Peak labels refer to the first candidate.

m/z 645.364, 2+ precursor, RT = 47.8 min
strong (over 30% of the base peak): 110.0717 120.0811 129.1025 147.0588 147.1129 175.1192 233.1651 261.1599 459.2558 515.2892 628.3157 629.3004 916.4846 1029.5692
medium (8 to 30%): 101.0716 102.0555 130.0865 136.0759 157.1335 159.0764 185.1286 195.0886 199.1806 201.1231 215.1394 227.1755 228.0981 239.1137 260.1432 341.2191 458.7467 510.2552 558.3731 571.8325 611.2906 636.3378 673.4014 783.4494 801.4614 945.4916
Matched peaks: 101.0716 = Q immonium, 120.0811 = F immonium, 175.1192 = y1, 199.1806 = int. LL-CO, 227.1755 = int. LL, 233.1651 = a2, 261.1599 = b2, 458.7467 = y8(2+), 515.2892 = y9(2+), 558.3731 = y5, 571.8325 = y10(2+), 673.4014 = y6, 783.4494 = y7-H2O, 801.4614 = y7, 916.4846 = y8, 1029.5692 = y9
Putative IDs:
1) FLLDQDGKVVR	0.99
Modifications: none
Molecular formula: C58H96N16O17
Monoisotopic mass: 1288.7139 Da
Bonds covered: 7 of 10
From protein: Glutathione peroxidase (GPX, D7G2W3)

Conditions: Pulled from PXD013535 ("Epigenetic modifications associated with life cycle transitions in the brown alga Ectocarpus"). The specimen is from Ectocarpus siliculosus. Sample details: strain: Ec32; material: histones from isolated nuclei; extract: acid-extracted histones, SDS-PAGE gel band, protease digest. Proteins were subjected to digestion with trypsin. The measurements used Q Exactive HF-X as the mass spectrometer and HCD for fragmentation.